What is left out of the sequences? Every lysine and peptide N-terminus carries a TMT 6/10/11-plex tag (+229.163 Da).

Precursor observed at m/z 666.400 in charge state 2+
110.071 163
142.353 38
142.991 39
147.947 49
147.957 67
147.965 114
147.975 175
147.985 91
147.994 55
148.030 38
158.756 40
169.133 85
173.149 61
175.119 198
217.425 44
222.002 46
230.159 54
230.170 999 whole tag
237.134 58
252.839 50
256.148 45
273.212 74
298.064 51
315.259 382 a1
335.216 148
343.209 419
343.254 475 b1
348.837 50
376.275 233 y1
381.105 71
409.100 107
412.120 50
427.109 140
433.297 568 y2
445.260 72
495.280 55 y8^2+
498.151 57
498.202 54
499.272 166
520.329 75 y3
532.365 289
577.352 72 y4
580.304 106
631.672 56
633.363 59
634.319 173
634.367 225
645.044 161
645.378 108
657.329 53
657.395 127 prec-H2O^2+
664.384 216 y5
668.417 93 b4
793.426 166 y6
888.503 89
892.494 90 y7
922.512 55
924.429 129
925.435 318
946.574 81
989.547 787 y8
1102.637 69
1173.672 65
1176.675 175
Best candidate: LPVESGSGK, probability 99%
Calculated mass: 1330.7862 Da; Intensity explained: 46%; Bonds covered: 8 of 8; Measured neutral mass: 1330.785 Da

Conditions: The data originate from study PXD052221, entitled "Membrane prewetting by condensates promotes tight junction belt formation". In terms of species, the sample is from Canis lupus familiaris. APEX2 biotin-phenol labelling, SP3 digestion with trypsin, TMT10plex labelling, high-pH fractionation into 6 fractions, nanoLC on Orbitrap Fusion Lumos, data-dependent acquisition. Sample details: strain: MDCK-II. Digestion: trypsin. Acquisition was done on Orbitrap Fusion Lumos.